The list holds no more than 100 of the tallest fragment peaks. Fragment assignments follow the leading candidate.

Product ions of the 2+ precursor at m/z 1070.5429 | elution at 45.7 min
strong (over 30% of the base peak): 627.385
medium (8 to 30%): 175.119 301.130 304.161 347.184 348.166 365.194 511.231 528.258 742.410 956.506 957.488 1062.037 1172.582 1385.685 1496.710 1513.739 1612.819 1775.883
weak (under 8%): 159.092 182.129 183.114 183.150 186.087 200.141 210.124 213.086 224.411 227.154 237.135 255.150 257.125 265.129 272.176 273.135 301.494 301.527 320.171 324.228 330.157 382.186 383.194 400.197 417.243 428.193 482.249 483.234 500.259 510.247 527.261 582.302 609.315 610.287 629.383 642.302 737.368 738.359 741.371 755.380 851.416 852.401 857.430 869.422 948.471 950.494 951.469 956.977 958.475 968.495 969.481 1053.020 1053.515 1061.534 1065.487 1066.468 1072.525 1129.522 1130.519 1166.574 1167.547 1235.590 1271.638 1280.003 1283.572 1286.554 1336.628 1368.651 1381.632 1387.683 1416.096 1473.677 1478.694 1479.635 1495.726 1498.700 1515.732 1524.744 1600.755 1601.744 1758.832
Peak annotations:
175.119 y1
304.161 y2
417.243 y3
627.385 y5
742.410 y6
857.430 y7
956.506 y8
1172.582 y10
1271.638 y11
1385.685 y12
1513.739 y13
1612.819 y14
1775.883 y15
956.977 y16(2+)
365.194 b3
528.258 b4
755.380 b6
869.422 b7
968.495 b8
1053.515 y9-H2O
527.261 y9-H2O(2+)
1368.651 y12-NH3
1495.726 y13-H2O
1496.710 y13-NH3
1758.832 y15-NH3
948.471 y16-NH3(2+)
210.124 b2-H2O
347.184 b3-H2O
348.166 b3-NH3
510.247 b4-H2O
511.231 b4-NH3
609.315 b5-H2O
737.368 b6-H2O
738.359 b6-NH3
851.416 b7-H2O
852.401 b7-NH3
950.494 b8-H2O
951.469 b8-NH3
1166.574 b10-H2O
1167.547 b10-NH3
1381.632 b12-NH3
200.141 a2
500.259 a4
1061.534 precursor-H2O(2+)
1062.037 precursor-NH3(2+)
213.086 int DP
237.135 int VH
273.135 int HY-CO
301.130 int HY
324.228 int PLL
400.197 int VHY
Leading candidate: QVHYVQNVTDVDDPLLER (high)
Mods: none
Chemical formula: C93H146N26O32
Monoisotopic mass: 2139.0596 Da
Precursor error: +5.4 ppm
Bonds covered: 14 of 17
Protein match: L-cysteine:1D-myo-inositol 2-amino-2-deoxy-alpha-D-glucopyranoside ligase (mshC, A0ABY6I669)
Protein positions: 75-92
Taxon: Streptomyces peucetius
Precursor neutral mass: 2139.071 Da
Order not shown by the fragments: Q1-V2, T9-D10, P14-L15

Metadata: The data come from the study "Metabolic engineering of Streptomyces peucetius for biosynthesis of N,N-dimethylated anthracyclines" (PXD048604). This one is from Streptomyces peucetius subsp. caesius. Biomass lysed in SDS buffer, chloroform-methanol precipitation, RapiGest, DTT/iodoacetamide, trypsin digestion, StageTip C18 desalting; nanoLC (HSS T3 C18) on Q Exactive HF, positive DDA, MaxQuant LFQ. The protease used was trypsin. The measurements used Q Exactive HF as the mass spectrometer and HCD for fragmentation.